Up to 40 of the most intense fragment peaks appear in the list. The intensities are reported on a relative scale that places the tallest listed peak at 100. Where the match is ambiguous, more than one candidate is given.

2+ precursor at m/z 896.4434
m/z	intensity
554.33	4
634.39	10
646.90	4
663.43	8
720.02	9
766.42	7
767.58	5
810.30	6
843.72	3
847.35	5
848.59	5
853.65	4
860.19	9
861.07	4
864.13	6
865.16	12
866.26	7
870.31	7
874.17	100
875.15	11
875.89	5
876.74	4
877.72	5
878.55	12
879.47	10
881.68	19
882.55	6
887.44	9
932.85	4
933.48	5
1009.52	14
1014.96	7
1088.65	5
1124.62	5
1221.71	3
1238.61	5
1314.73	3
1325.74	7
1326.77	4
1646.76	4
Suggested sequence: [Gln->pyro-Glu]-QLEISNDDFIRTTEK, 99%
Elemental formula: C77H122N20O29 | Calculated mass: 1790.8687 Da | Bonds covered: 7 of 14 | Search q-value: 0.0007 | From protein: Methionine--tRNA ligase (metG, P37465) | Protein's organism: Bacillus subtilis | Residues the ladder does not order: Q1-E3, D8-I10, T12-K15
Fragment annotation: 634.39: y5, 1009.52: y8, 1124.62: y9, 1238.61: y10, 1325.74: y11, 663.43: y11(2+), 720.02: y12(2+), 554.33: b5, 1314.73: b11, 1221.71: y10-NH3, 766.42: b7-NH3, 887.44: precursor-H2O(2+), 1326.77: y11 iso1

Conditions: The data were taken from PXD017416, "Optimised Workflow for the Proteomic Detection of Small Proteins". The sample under study is from Bacillus subtilis subsp. subtilis str. 168. Experimental condition: strain: 168 trp+; material: cells; extract: Lys-C digest; method: LTQ Orbitrap Elite, CID. Fragmentation | CID. Fragment m/z values are accurate only to about 0.5.